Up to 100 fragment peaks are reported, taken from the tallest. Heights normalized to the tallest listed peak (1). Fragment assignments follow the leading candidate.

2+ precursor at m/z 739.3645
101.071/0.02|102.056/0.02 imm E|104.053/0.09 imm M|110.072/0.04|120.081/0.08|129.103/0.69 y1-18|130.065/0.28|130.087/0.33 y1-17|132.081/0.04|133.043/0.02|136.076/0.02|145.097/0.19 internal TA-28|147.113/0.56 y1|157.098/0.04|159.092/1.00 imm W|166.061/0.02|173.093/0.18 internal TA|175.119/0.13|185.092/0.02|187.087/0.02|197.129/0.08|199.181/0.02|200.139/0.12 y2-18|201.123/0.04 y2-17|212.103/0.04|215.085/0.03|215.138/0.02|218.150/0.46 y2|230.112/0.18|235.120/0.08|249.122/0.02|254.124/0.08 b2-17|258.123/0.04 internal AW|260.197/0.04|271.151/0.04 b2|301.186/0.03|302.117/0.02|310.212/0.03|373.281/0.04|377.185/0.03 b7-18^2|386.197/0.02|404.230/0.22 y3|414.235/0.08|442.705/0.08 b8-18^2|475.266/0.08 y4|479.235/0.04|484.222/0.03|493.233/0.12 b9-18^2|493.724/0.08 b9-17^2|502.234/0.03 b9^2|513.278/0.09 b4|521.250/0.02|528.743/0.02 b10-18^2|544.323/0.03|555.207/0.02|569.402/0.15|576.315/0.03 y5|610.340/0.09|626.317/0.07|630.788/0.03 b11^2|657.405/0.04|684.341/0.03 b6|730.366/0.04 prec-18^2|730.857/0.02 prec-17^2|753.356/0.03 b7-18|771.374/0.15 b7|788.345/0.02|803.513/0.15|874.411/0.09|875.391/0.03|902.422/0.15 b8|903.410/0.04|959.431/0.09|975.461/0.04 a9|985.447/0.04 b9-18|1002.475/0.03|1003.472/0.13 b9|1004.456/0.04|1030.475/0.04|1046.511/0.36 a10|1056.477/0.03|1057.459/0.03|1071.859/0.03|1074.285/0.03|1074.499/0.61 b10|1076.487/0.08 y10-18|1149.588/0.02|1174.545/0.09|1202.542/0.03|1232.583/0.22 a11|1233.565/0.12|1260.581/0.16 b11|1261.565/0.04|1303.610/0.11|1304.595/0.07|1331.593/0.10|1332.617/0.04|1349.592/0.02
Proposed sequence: NRLENGSMTAWAK [0.95]
Modifications: none
Molecular formula: C62H100N20O20S
Intensity explained: 67%
Precursor neutral mass: 1476.714 Da

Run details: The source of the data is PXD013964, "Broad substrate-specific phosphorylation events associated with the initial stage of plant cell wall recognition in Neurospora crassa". Sampled organism(s): Neurospora crassa. For digestion, trypsin was used. Instrument | Q Exactive.